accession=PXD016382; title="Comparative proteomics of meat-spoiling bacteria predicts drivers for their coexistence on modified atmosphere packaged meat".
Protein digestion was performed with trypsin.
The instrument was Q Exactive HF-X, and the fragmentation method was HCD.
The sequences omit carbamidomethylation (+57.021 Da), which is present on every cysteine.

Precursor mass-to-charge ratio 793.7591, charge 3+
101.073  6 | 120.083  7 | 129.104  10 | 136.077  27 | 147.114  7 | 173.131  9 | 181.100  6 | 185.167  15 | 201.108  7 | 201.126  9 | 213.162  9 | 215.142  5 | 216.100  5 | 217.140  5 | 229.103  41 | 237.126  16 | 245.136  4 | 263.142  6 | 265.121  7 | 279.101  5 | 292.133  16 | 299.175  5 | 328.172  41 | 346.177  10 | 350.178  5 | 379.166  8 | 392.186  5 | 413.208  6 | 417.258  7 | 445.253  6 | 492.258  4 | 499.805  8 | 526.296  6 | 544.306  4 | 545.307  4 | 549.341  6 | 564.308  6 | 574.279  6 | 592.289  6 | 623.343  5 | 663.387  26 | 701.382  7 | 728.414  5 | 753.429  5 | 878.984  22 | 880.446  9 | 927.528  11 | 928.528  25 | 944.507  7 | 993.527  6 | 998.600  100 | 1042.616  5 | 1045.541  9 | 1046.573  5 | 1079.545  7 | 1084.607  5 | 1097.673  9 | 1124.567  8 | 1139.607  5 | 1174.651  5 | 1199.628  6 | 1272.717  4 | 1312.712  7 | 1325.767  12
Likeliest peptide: ISYQMPTFVLN(deam)GNLVHFAAQK
Confidence: 0.90
Matched intensity: 25%; Cleavages seen: 9 of 20; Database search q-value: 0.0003; From protein: DUF1801 domain-containing protein (RAK27_07745, A0AAW9JQ19); Taxon: Carnobacterium maltaromaticum; Observed mass: 2378.255 Da
Annotated peaks: 101.073 imm. Q, 120.083 imm. F, 129.104 y1-H2O, 136.077 imm. Y, 147.114 y1, 173.131 a2, 201.126 b2, 346.177 b3-H2O, 379.166 internal-SYQ, 417.258 y4, 445.253 internal-PTFV, 492.258 b4, 701.382 y6, 878.984 y16++, 944.507 y17++, 1084.607 y10, 1124.567 y20-H2O++, 1199.628 y11, 1312.712 y12